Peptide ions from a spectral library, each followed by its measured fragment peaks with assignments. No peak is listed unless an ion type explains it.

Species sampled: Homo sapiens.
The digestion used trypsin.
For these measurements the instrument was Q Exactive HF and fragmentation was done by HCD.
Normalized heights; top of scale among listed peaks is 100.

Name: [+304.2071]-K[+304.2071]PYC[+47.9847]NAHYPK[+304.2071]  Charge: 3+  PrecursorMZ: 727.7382
110.07 10 immonium H
209.10 3 int(AH)
273.14 3 int(HY-CO)
301.13 4 int(HY)
305.21 15 cleaved tag
323.15 3 int(NAH)
369.26 60 b1++
372.17 2 int(AHY)
451.32 19 y1
474.14 2 int(C[+47.9847]NAH)
499.32 12 b3++
526.16 8 int(PYC[+47.9847]N)
530.36 2 y2-H2O
548.37 100 y2
597.20 4 int(PYC[+47.9847]NA)
709.52 7 a1
711.44 23 y3
722.85 2 y9++
734.26 5 int(PYC[+47.9847]NAH)
737.52 46 b1
848.50 10 y4
919.53 6 y5
997.64 4 b3
1033.58 4 y6
1444.69 2 y9
1445.69 2 y9 M+1
Confidence in the match: 90%

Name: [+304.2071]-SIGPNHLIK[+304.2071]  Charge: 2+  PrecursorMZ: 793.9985
110.07 8 immonium H
305.21 21 cleaved tag
364.25 7 a1
392.25 58 b1
451.32 100 y1
455.76 12 b6++
477.34 13 a2
487.32 8 b2-H2O
505.33 35 b2
512.30 5 b7++
541.84 6 y7++
562.35 29 b3
564.40 61 y2
598.38 6 y8++
677.49 42 y3
773.45 31 b5
784.99 10 precursor-H2O++
785.49 23 precursor-NH3++
814.55 27 y4
882.51 21 a6
910.51 63 b6
995.60 15 a7
1006.57 4 b7-NH3
1023.59 45 b7
1025.65 16 y6
1082.67 34 y7
1108.69 6 a8
1136.68 38 b8
1195.75 11 y8
Confidence in the match: 99%

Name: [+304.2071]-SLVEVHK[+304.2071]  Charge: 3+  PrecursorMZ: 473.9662
102.06 10 immonium E
110.07 100 immonium H
213.16 3 int(LV)
237.14 2 int(VH)
294.69 26 y2++
305.21 23 cleaved tag
344.23 3 y3++
392.25 18 b1
451.32 44 y1
477.34 4 a2
487.32 3 b2-H2O
505.33 30 b2
576.41 3 a3
588.38 21 y2
604.40 22 b3
687.45 3 y3
705.45 4 a4
733.44 36 b4
816.49 3 y4
832.51 8 b5
Confidence in the match: 99%

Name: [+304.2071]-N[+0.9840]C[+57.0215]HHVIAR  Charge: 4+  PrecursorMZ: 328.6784
110.07 100 immonium H
112.09 2 immonium R-NH3
157.13 2 int(IA-CO)
158.09 9 y1-NH3
175.12 29 y1
185.13 2 int(IA)
185.17 4 int(VI-CO)
209.14 6 int(HV-CO)
213.16 2 int(VI)
229.13 10 y2-NH3
237.14 5 int(HV)
246.16 37 y2
247.13 3 int(HH-CO)
275.13 4 int(HH)
298.10 8 int(C[+57.0215]H)
298.19 7 y5++
305.21 11 cleaved tag
342.21 2 y3-NH3
356.18 2 b6+++
359.17 1 b3++
359.24 31 y3
366.72 4 y6++
420.24 21 b1
427.70 4 b4++
435.16 4 int(C[+57.0215]HH)
446.73 3 y7++
458.31 19 y4
580.27 10 b2
595.37 18 y5
689.34 7 a3
699.32 2 b3-H2O
717.33 17 b3
Confidence in the match: 99%

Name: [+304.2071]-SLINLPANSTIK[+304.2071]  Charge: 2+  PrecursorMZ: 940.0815
283.14 6 int(PAN)
305.21 20 cleaved tag
341.22 3 int(LIN)
364.25 5 a1
370.17 3 int(PANS)
392.25 45 b1
451.32 70 y1
477.34 14 a2
487.32 7 b2-H2O
505.33 55 b2
564.40 24 y2
590.42 10 a3
618.42 53 b3
665.45 16 y3
704.46 10 a4
732.46 97 b4
752.49 18 y4
817.55 23 a5
845.54 94 b5
849.50 3 y5-NH3
866.53 15 y5
931.08 4 precursor-H2O++
931.57 15 precursor-NH3++
937.57 6 y6
1013.64 7 b7
1016.61 6 y7-H2O
1034.62 100 y7
1127.68 6 b8
1147.70 12 y8
1214.71 4 b9
1244.72 5 y9-NH3
1261.75 16 y9
1297.74 4 b10-H2O
1315.75 4 b10
1374.83 5 y10
1411.83 3 b11-NH3
1428.84 6 b11
1487.91 3 y11
Confidence in the match: 99%